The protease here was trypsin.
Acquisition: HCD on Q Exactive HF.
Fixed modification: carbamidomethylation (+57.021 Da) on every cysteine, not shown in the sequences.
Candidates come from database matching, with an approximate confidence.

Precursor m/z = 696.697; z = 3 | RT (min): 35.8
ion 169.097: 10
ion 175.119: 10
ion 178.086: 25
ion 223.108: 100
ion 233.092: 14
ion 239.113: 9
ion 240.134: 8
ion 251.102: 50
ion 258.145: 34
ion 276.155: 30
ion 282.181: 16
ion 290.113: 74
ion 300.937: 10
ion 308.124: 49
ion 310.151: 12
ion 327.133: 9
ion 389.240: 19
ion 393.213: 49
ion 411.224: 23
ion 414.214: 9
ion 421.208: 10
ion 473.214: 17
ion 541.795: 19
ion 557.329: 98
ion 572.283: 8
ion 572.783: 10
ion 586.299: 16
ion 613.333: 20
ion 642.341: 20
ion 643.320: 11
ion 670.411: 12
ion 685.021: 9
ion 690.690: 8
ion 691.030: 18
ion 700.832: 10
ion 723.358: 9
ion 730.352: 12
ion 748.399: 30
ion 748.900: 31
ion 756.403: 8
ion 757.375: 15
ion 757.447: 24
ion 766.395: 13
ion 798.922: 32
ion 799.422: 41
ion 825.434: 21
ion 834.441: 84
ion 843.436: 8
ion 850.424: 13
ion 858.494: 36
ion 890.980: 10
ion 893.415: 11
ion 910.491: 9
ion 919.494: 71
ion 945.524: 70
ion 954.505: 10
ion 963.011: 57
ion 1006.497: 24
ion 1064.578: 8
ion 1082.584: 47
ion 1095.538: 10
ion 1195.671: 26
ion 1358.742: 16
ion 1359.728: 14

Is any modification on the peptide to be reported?
The answer is no.

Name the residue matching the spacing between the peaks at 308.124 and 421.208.
The interval measures 113.084 and matches leucine or isoleucine (L/I), residue mass 113.084.

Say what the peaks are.
223.11 = a2; 557.33 = y5; 834.44 = y15^2; 290.11 = b3-H2O; 919.49 = y17^2; 945.52 = y9; 963.01 = y18^2; 251.10 = b2; 393.21 = a4; 308.12 = b3; 1082.58 = y10; 799.42 = y14^2 iso1; 858.49 = y8; 258.15 = y2-H2O; 798.92 = y14^2; 748.90 = y13^2 iso1; 748.40 = y13^2; 276.16 = y2; 1195.67 = y11; 1006.50 = b9; 757.45 = y7; 411.22 = int(PALE); 825.43 = y15-H2O^2; 642.34 = y18^3; 613.33 = y17^3; 389.24 = y3; 541.80 = y10^2; 691.03 = precursor-H2O^3 iso1; 473.21 = int(ATHY); 1358.74 = y12; 282.18 = int(LPA); 757.38 = b14-H2O^2; 233.09 = b2-H2O; 850.42 = b16^2; 730.35 = b7; 670.41 = y6; 310.15 = int(ATH); 893.42 = b8; 890.98 = y16^2; 169.10 = int(PA); 572.78 = b10^2 iso1; 700.83 = b13-H2O^2; 954.51 = y18-NH3^2; 421.21 = b4; 239.11 = int(TH); 414.21 = int(HYI); 910.49 = y17-H2O^2; 690.69 = precursor-H2O^3; 1064.58 = y10-H2O; 572.28 = b10^2

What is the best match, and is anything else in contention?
{"YSGIATHYIHSTSLPALEK": "firm"}